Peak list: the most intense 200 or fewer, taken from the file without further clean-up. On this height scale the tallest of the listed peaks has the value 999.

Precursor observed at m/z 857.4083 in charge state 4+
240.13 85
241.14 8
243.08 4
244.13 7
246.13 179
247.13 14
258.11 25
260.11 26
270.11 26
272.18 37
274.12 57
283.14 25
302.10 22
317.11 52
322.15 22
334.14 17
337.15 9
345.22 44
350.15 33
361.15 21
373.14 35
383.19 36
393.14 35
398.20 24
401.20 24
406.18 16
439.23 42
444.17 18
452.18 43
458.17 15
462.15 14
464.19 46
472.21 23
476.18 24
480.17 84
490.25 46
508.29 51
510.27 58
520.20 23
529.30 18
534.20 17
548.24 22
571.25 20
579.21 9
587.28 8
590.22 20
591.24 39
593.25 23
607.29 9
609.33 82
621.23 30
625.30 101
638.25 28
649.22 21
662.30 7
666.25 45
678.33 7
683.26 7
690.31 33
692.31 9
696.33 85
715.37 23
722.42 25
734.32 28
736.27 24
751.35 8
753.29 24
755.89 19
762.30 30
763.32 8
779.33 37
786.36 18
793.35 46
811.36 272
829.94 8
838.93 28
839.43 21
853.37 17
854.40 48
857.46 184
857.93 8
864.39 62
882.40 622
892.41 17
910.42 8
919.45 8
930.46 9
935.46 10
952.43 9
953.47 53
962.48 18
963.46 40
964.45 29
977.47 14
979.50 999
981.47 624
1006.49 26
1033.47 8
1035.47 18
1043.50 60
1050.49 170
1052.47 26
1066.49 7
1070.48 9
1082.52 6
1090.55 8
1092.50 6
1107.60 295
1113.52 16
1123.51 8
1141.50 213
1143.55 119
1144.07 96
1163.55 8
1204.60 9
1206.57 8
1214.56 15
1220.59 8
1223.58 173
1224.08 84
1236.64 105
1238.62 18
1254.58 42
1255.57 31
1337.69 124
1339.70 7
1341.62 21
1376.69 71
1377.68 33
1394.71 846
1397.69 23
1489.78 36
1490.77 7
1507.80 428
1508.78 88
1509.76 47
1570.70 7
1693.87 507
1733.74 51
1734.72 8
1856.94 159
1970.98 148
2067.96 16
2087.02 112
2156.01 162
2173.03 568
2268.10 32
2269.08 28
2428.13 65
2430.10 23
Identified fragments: 246.13 is int. C[Carbamidomethyl]I-28, 247.13 is int. C[Carbamidomethyl]I-28 iso1, 258.11 is int. ADA, 260.11 is int. VC[Carbamidomethyl], 274.12 is int. C[Carbamidomethyl]I, 302.10 is int. DAD, 317.11 is int. SDN, 322.15 is int. YW-28, 334.14 is int. FAD, 345.22 is y3, 350.15 is int. YW, 361.15 is int. C[Carbamidomethyl]IS, 373.14 is int. ADAD, 393.14 is int. DNY, 401.20 is int. LGTE, 406.18 is b7(2+), 439.23 is b3, 464.19 is int. NYW, 476.18 is int. C[Carbamidomethyl]ISD, 480.17 is int. SDNY, 490.25 is y8(2+), 508.29 is y4, 510.27 is b4, 571.25 is b10(2+), 609.33 is y5, 625.30 is b5, 678.33 is b6-18, 692.31 is int. PC[Carbamidomethyl]LTYG, 696.33 is b6, 722.42 is y6, 793.35 is b7-18, 811.36 is b7, 838.93 is y14-17(2+), 839.43 is y14-17(2+) iso1, 854.40 is a8, 864.39 is b8-18, 882.40 is b8, 953.47 is a9, 962.48 is y8-17, 963.46 is b9-18, 979.50 is y8, 981.47 is b9, 1043.50 is y17(2+), 1107.60 is y9, 1141.50 is b10, 1223.58 is y20(2+), 1224.08 is y20(2+) iso1, 1236.64 is y10, 1254.58 is b11, 1337.69 is y11, 1341.62 is b12, 1376.69 is y12-18, 1377.68 is y12-17, 1394.71 is y12, 1489.78 is y13-18, 1490.77 is y13-18 iso1, 1507.80 is y13, 1693.87 is y14, 1733.74 is b15, 1856.94 is y15, 1970.98 is y16, 2156.01 is y18-17, 2173.03 is y18, 2268.10 is y19-18, 2428.13 is y20-18, 2430.10 is b21-18
Proposed peptide: KYFADADAVC[Carbamidomethyl]ISDNYWLGTEKPC[Carbamidomethyl]LTYGLR, probability 99%
PTMs: carbamidomethylation on C10 and carbamidomethylation on C23
Molecular formula: C154H228N38O47S2
Explained intensity: 79%
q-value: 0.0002
Measured neutral mass: 3425.604 Da

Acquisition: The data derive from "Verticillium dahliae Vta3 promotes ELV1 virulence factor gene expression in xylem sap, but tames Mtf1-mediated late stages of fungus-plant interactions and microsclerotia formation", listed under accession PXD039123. The sample analysed here came from Verticillium dahliae JR2. Digested with trypsin. Spectrometer: Q Exactive HF. Fragments with a clear isotope pattern were recalculated as singly charged ions.